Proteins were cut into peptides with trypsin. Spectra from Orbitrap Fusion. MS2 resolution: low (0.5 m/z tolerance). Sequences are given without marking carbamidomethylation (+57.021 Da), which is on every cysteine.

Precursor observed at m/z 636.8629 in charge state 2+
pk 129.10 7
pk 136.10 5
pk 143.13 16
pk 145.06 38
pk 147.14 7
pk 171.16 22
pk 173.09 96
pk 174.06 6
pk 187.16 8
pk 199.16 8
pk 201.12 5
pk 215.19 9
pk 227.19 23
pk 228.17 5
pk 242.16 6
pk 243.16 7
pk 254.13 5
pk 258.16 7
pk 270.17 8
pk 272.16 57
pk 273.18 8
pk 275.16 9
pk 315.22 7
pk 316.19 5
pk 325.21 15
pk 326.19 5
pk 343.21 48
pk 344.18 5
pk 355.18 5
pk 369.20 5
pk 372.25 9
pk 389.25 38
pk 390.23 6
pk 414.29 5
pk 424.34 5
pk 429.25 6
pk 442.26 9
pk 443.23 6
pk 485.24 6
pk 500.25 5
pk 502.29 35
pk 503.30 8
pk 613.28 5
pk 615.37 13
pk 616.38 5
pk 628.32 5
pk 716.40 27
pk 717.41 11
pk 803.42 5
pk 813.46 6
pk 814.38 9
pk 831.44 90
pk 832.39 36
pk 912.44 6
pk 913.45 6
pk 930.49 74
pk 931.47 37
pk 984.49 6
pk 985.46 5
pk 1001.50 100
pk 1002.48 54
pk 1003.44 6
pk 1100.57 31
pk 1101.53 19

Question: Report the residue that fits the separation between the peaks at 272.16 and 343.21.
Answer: Gap 71.05: alanine (A), residue mass 71.04.

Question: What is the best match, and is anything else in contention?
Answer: TAVAVDTILNQK
Conf.: 0.99
Runners-up: none found

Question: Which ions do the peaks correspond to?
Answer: y1-H2O+ at 129.10, a2+ at 145.06, y1+ at 147.14, b2+ at 173.09, b3-H2O+ at 254.13, y2-NH3+ at 258.16, b3+ at 272.16, y2+ at 275.16, a4+ at 315.22, b4-H2O+ at 325.21, b4+ at 343.21, y3-NH3+ at 372.25, y3+ at 389.25, y3+ isotope at 390.23, a5+ at 414.29, b5-H2O+ at 424.34, b5+ at 442.26, y4-NH3+ at 485.24, y4+ at 502.29, y4+ isotope at 503.30, y5+ at 615.37, y5+ isotope at 616.38, y6+ at 716.40, y6+ isotope at 717.41, y7-H2O+ at 813.46, y7-NH3+ at 814.38, y7+ at 831.44, y7+ isotope at 832.39, y8-H2O+ at 912.44, y8+ at 930.49, y8+ isotope at 931.47, y9-NH3+ at 984.49, y9+ at 1001.50, y9+ isotope at 1002.48, y10+ at 1100.57, y10+ isotope at 1101.53